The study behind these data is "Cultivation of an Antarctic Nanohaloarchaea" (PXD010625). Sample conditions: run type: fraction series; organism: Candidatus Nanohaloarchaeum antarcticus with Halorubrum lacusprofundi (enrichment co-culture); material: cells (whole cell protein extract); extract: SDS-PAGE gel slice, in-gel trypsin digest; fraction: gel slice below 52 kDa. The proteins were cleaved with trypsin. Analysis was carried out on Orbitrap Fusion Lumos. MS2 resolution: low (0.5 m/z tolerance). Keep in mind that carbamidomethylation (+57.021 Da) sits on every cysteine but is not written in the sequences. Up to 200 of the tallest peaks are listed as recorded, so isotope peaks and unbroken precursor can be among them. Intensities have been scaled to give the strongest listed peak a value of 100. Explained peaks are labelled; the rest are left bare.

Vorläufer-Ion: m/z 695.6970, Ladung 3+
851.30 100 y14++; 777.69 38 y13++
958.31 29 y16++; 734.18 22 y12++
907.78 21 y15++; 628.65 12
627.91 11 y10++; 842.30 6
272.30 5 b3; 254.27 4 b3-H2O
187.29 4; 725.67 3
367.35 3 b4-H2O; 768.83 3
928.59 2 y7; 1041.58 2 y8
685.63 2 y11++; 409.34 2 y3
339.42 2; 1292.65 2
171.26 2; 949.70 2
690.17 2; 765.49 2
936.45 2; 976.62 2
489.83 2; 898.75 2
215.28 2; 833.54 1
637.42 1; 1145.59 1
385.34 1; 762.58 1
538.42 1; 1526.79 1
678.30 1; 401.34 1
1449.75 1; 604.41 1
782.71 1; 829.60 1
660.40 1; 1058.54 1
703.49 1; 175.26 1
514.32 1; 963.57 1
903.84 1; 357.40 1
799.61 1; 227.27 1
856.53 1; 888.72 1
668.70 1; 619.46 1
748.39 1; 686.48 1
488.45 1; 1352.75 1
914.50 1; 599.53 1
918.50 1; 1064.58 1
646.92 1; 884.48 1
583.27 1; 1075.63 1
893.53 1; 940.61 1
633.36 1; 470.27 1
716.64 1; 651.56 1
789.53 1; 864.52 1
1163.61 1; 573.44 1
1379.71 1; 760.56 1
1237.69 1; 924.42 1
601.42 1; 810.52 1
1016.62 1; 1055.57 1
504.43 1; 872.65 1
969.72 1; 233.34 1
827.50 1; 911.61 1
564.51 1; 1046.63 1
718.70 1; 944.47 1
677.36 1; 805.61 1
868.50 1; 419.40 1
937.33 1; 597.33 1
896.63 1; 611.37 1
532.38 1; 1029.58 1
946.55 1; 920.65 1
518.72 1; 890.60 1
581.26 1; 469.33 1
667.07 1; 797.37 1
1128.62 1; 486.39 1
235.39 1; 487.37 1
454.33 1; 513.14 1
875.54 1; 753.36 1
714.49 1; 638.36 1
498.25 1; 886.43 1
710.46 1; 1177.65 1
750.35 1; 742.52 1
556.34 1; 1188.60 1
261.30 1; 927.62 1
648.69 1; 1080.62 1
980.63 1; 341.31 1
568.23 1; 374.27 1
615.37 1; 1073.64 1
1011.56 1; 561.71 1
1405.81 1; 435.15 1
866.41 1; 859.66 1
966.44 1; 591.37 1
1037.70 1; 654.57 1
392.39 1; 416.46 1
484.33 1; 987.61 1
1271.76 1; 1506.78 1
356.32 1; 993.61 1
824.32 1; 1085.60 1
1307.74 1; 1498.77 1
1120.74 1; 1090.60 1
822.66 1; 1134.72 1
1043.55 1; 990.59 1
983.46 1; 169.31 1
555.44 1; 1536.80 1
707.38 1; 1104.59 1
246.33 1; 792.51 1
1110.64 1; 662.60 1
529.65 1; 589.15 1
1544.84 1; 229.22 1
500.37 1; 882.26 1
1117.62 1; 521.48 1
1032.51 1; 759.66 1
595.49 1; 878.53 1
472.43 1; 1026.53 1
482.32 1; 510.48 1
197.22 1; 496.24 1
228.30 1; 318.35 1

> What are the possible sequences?
GITIFSPDGRLYQVEYAR - confident, 99%

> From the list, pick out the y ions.
y3, y7, y8, y10, y11, y12, y13, y14, y15 and y16.

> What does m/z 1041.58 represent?
m/z 1041.58 is y8: the last 8 residues (LYQVEYAR), charge 1+.

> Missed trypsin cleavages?
1 missed, following R10.